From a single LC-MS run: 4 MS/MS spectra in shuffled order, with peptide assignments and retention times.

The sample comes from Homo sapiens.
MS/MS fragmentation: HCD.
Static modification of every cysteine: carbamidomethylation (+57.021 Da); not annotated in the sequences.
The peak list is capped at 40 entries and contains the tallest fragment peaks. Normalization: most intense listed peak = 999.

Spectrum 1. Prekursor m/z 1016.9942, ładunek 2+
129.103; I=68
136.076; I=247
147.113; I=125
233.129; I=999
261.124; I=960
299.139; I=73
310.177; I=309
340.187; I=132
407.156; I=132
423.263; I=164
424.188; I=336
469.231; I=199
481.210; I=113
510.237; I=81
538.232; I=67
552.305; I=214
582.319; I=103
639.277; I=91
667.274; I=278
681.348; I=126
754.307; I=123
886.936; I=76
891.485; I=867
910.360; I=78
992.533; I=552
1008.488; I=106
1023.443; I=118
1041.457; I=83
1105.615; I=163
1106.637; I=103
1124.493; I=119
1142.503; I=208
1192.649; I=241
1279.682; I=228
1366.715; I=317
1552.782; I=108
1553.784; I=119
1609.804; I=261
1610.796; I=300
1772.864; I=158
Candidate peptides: {"PYYGGESSSITPLEELYK": 0.99}
Marked peaks: 129.10 = y1-H2O | 136.08 = imm. Y | 147.11 = y1 | 233.13 = a2 | 261.12 = b2 | 310.18 = y2 | 340.19 = internal PLE | 407.16 = internal YGGE | 423.26 = y3 | 424.19 = b3 | 469.23 = internal PLEE | 481.21 = b4 | 510.24 = a5 | 538.23 = b5 | 552.31 = y4 | 582.32 = internal PLEEL | 639.28 = a6 | 667.27 = b6 | 681.35 = y5 | 754.31 = b7 | 886.94 = y16++ | 891.49 = y7 | 910.36 = b9-H2O | 992.53 = y8 | 1008.49 = p-NH3++ | 1023.44 = b10-H2O | 1041.46 = b10 | 1105.62 = y9 | 1124.49 = b11-H2O | 1142.50 = b11 | 1192.65 = y10 | 1279.68 = y11 | 1366.72 = y12 | 1552.78 = y14 | 1553.78 = y14 13C | 1609.80 = y15 | 1610.80 = y15 13C | 1772.86 = y16
Retention time: 51.8 min

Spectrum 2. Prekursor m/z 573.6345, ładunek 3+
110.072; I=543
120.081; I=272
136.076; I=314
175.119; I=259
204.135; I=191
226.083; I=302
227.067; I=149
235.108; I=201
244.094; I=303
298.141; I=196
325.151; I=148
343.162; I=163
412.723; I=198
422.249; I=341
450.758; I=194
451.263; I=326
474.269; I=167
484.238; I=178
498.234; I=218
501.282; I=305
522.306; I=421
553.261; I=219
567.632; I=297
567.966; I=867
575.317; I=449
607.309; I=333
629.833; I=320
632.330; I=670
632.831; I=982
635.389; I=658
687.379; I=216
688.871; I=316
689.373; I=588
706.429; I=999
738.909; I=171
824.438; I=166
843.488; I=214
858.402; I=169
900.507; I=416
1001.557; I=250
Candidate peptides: {"QDVIDFTGHALALYR": 0.99}
Marked peaks: 110.07 = imm. H | 120.08 = imm. F | 136.08 = imm. Y | 175.12 = y1 | 226.08 = b2-H2O | 227.07 = b2-NH3 | 244.09 = b2 | 325.15 = b3-H2O | 343.16 = b3 | 422.25 = y7++ | 450.76 = y8++ | 498.23 = b9-H2O++ | 501.28 = y9++ | 522.31 = y4 | 553.26 = b5-H2O | 567.63 = p-H2O+++ | 567.97 = p-NH3+++ | 632.33 = y11++ | 632.83 = y11++ 13C | 635.39 = y5 | 688.87 = y12++ | 706.43 = y6 | 843.49 = y7 | 858.40 = b8-H2O | 900.51 = y8 | 1001.56 = y9
Retention time: 53.5 min

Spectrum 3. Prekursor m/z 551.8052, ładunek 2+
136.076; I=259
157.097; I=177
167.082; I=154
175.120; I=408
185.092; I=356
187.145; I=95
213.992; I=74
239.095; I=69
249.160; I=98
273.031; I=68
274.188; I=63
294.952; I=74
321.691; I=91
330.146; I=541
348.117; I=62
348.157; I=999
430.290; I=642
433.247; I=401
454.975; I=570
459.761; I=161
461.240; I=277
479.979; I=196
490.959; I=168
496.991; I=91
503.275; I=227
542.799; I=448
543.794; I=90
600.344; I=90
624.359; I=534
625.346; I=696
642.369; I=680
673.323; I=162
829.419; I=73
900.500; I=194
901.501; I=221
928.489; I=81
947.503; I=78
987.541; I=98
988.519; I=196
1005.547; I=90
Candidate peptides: {"PSYIPDRVR": 0.99}
Marked peaks: 136.08 = imm. Y | 157.10 = a2 | 167.08 = b2-H2O | 175.12 = y1 | 185.09 = b2 | 274.19 = y2 | 321.69 = y5++ | 330.15 = b3-H2O | 348.16 = b3 | 430.29 = y3 | 433.25 = a4 | 459.76 = y7++ | 461.24 = b4 | 503.28 = y8++ | 542.80 = p-H2O++ | 624.36 = y5-H2O | 625.35 = y5-NH3 | 642.37 = y5 | 673.32 = b6 | 829.42 = b7 | 900.50 = y7-H2O | 901.50 = y7-NH3 | 928.49 = b8 | 987.54 = y8-H2O | 988.52 = y8-NH3 | 1005.55 = y8
Retention time: 32.6 min

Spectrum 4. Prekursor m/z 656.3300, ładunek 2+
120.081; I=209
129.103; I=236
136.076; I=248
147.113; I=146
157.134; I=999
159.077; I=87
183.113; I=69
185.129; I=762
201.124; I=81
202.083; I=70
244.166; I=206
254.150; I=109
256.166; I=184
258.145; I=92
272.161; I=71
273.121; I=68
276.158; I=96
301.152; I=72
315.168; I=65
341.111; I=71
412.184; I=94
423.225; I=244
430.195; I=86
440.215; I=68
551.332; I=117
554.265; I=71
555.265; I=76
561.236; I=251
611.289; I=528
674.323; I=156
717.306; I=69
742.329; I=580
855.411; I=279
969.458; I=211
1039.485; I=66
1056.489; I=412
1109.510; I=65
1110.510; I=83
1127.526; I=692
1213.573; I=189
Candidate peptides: {"ALASNLMGMFEK": 0.99}
Marked peaks: 120.08 = imm. F | 129.10 = y1-H2O | 147.11 = y1 | 157.13 = a2 | 159.08 = internal AS | 185.13 = b2 | 202.08 = internal SN | 254.15 = internal LAS-H2O | 256.17 = b3 | 258.15 = y2-H2O | 272.16 = internal LAS | 273.12 = internal ASN | 276.16 = y2 | 315.17 = internal SNL | 423.23 = y3 | 440.22 = b5-NH3 | 554.27 = y4 | 555.27 = y10-H2O++ | 611.29 = y5 | 742.33 = y6 | 855.41 = y7 | 969.46 = y8 | 1056.49 = y9 | 1109.51 = y10-H2O | 1110.51 = y10-NH3 | 1127.53 = y10
Retention time: 56.3 min